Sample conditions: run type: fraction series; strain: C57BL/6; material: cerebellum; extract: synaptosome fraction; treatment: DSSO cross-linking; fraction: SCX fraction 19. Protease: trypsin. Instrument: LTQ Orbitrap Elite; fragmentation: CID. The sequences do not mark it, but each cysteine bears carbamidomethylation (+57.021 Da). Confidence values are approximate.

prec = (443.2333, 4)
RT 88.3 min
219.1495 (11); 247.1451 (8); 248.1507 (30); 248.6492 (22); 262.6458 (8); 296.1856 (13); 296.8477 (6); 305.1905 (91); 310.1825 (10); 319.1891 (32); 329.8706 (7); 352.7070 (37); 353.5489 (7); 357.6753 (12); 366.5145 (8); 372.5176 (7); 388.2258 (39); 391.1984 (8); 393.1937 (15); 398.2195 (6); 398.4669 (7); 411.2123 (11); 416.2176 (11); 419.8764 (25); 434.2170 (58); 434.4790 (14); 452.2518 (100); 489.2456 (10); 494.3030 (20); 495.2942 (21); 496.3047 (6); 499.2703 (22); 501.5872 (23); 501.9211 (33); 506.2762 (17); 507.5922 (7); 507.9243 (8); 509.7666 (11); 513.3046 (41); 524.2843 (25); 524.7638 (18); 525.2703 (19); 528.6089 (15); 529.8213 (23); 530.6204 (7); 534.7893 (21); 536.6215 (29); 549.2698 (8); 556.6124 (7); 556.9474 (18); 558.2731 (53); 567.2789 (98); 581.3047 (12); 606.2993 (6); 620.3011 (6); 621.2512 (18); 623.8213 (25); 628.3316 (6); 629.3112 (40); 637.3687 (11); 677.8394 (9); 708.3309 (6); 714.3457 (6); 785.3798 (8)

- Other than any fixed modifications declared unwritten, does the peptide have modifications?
  Yes, this peptide has formylation on S7.

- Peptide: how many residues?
  The peptide has 16 residues.

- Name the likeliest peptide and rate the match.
  SVHSLIS[+27.9949]DFKDPPTAK - good

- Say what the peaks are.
  513.3046 y5 | 628.3316 y6 | 452.2518 y8++ | 509.7666 y9++ | 567.2789 y10++ | 623.8213 y11++ | 416.2176 y11+++ | 528.6089 y14+++ | 524.2843 b5 | 262.6458 b5++ | 637.3687 b6 | 319.1891 b6++ | 434.2170 b8++ | 629.3112 b11++ | 419.8764 b11+++ | 677.8394 b12++ | 495.2942 y5-H2O | 248.1507 y5-H2O++ | 558.2731 y10-H2O++ | 393.1937 b4-H2O | 506.2762 b5-H2O | 310.1825 b6-H2O++ | 620.3011 b11-H2O++ | 391.1984 int. DFK

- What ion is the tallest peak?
  The m/z 452.2518 peak is y8++, meaning the last 8 residues (FKDPPTAK), charge 2+.

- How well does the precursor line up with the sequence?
  Since the calculated m/z is 443.2322, the error works out to +2.6 ppm.

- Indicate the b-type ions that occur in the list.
  b5, b6, b8, b11 and b12.